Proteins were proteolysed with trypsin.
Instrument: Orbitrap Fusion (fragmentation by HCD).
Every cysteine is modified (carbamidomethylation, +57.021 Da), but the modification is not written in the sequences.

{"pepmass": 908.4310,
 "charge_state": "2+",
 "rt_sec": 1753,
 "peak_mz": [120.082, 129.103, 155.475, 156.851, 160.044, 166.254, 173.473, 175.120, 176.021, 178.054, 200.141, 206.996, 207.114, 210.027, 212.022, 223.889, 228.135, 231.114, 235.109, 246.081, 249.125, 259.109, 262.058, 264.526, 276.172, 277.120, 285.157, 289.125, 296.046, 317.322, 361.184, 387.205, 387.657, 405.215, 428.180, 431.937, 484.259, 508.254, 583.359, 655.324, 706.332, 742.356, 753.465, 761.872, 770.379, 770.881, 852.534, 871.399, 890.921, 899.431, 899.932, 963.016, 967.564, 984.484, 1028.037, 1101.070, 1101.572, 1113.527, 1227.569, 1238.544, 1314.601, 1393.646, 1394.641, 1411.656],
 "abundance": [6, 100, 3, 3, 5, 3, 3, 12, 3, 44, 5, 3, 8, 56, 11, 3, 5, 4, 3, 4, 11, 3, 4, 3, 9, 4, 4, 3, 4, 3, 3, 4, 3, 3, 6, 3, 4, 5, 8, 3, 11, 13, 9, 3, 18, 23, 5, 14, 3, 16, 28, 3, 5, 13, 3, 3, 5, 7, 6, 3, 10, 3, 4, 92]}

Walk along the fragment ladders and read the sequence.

In neutral form, the 2+ precursor at m/z 908.4310 has a mass of 1814.847 Da.

Here is the y series, read from the C-terminus and starting from water plus a proton (19.018):
y1 175.120: +156.102 = R
y? 361.184: +186.064 = a gap that could be W, or A + D, or E + G
y? 508.254: +147.070 = F
y? 655.324: +147.070 = F
y? 742.356: +87.032 = S
y? 871.399: +129.043 = E
y? 984.484: +113.085 = L/I
y? 1113.527: +129.043 = E
y? 1227.569: +114.042 = N
y? 1314.601: +87.032 = S
y? 1411.656: +97.055 = P
From the last y ion to the whole peptide (MH+): 404.20 = an open gap

b series, read from the N-terminus, beginning at a proton (1.007):
b2 277.120: +276.113 = a gap that could be E + F
b3 405.215: +128.095 = K

The steps fix (276.113 Da)KPSNELESFF(186.064 Da)R, where a mass stands for residues that they leave open. Each L may be isoleucine.

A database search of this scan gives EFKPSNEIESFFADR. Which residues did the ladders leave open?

Gap 276.113 -> EF (276.111)
Gap 186.064 -> AD (186.064)
Calculated mass 1814.848 Da; observed 1814.847 Da.

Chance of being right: 99%
Fragment annotation:
F immonium 120.08
y1 175.12
int(SF-CO) 207.11
int(SF) 235.11
a2 249.13
b2-H2O 259.11
int(FK) 276.17
b2 277.12
y3 361.18
b3-H2O 387.21
b3 405.22
int(PSNE) 428.18
b4-H2O 484.26
y4 508.25
y5 655.32
y12^2+ 706.33
y6 742.36
y13-NH3^2+ 761.87
y13^2+ 770.38
y13^2+ isotope 770.88
y7 871.40
parent-H2O^2+ 899.43
parent-H2O^2+ isotope 899.93
y8 984.48
y9 1113.53
y10 1227.57
y11 1314.60
y12-H2O 1393.65
y12-NH3 1394.64
y12 1411.66